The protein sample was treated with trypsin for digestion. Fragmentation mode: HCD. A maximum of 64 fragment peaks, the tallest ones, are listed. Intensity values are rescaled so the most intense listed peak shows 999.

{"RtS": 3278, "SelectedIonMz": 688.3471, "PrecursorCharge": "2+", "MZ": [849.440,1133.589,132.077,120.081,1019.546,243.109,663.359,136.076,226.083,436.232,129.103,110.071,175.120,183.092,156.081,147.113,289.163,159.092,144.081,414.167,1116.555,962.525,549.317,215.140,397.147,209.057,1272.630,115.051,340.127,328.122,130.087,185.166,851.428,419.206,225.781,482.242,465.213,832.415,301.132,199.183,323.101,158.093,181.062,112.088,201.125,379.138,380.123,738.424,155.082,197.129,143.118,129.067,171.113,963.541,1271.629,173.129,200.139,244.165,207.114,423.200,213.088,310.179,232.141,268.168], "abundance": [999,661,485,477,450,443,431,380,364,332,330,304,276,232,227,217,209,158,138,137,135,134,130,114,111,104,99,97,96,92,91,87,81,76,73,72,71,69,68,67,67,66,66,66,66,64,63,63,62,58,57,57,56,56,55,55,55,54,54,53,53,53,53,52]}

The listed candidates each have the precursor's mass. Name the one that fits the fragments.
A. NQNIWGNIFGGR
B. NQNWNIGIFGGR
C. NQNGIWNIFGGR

NQNGIWNIFGGR, option C.

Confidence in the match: 99%
Fragment annotation:
112.088,Imm-R-NH3
115.051,internal-GG
120.081,Imm-F
143.118,internal-GI-CO
158.093,y_1-NH3
159.092,Imm-W
171.113,internal-GI
175.120,y_1
226.083,b_2-NH3
232.141,y_2
243.109,b_2
289.163,y_3
301.132,internal-WN
340.127,b_3-NH3
397.147,b_4-NH3
419.206,y_4-NH3
436.232,y_4
549.317,y_5
663.359,y_6
832.415,y_7-NH3
849.440,y_7
962.525,y_8
1019.546,y_9
1116.555,y_10-NH3
1133.589,y_10